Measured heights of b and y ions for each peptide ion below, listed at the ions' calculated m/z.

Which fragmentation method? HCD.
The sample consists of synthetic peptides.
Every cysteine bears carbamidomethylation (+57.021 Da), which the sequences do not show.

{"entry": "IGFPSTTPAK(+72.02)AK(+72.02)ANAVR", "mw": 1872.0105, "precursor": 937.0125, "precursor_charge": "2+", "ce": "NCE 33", "peaks": [[171.113, 7, "b2"], [175.119, 23, "y1"], [274.187, 4, "y2"], [345.224, 6, "y3"], [459.267, 5, "y4"], [530.305, 7, "y5"], [585.336, 10, "y10^2+"], [730.421, 9, "y6"], [778.426, 12, "y14^2+"], [801.458, 23, "y7"], [1169.664, 100, "y10"], [1270.711, 17, "y11"], [1371.759, 7, "y12"], [1458.791, 12, "y13"], [1555.844, 17, "y14"]]}

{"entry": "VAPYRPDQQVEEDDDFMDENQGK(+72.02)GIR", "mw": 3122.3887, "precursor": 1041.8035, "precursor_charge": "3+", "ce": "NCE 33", "peaks": [[171.113, 24, "b2"], [175.119, 60, "y1"], [345.224, 75, "y3"], [545.341, 14, "y4"], [587.330, 18, "b5"], [602.362, 77, "y5"], [730.421, 30, "y6"], [799.410, 19, "b7"], [844.464, 58, "y7"], [927.468, 12, "b8"], [973.506, 53, "y8"], [1055.527, 24, "b9"], [1088.533, 100, "y9"], [1154.595, 24, "b10"], [1219.574, 51, "y10"], [1283.638, 15, "b11"], [1366.642, 20, "y11"], [1481.669, 14, "y12"], [1596.696, 10, "y13"]]}

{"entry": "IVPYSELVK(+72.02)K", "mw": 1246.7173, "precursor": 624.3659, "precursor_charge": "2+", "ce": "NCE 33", "peaks": [[147.113, 33, "y1"], [213.160, 22, "b2"], [347.229, 34, "y2"], [446.297, 20, "y3"], [518.290, 69, "y8^2+"], [559.381, 19, "y4"], [567.824, 27, "y9^2+"], [688.424, 11, "y5"], [689.350, 10, "b6"], [775.456, 77, "y6"], [938.519, 47, "y7"], [1035.572, 73, "y8"], [1134.641, 100, "y9"]]}

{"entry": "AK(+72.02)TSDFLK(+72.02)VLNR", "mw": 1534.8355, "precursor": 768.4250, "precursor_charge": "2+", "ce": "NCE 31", "peaks": [[175.119, 28, "y1"], [272.160, 87, "b2"], [289.162, 23, "y2"], [373.208, 34, "b3"], [402.246, 36, "y3"], [407.761, 1, "y6^2+"], [460.240, 1, "b4"], [481.295, 1, "y7^2+"], [501.314, 35, "y4"], [518.271, 1, "b8^2+"], [575.267, 2, "b5"], [624.348, 1, "b10^2+"], [681.369, 1, "b11^2+"], [701.430, 40, "y5"], [722.336, 4, "b6"], [732.906, 2, "y11^2+"], [814.515, 27, "y6"], [835.420, 2, "b7"], [961.583, 32, "y7"], [1035.536, 1, "b8"], [1076.610, 20, "y8"], [1134.604, 1, "b9"], [1163.642, 50, "y9"], [1247.688, 6, "b10"], [1264.690, 100, "y10"]]}

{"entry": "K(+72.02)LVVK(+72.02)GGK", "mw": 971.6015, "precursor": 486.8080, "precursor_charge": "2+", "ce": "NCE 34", "peaks": [[147.113, 11, "y1"], [204.134, 8, "y2"], [261.156, 31, "y3"], [314.207, 28, "b2"], [413.276, 20, "b3"], [461.272, 45, "y4"], [512.344, 2, "b4"], [560.340, 45, "y5"], [659.409, 100, "y6"], [772.493, 33, "y7"]]}

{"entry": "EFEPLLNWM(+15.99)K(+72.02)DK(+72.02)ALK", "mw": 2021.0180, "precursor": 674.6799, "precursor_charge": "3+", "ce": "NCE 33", "peaks": [[147.113, 95, "y1"], [260.197, 42, "y2"], [277.118, 37, "b2"], [331.234, 30, "y3"], [531.350, 38, "y4"], [590.308, 33, "y8^2+"], [646.377, 75, "y5"], [846.493, 100, "y6"], [993.529, 54, "y7"], [1179.608, 39, "y8"], [1293.651, 29, "y9"], [1406.735, 17, "y10"]]}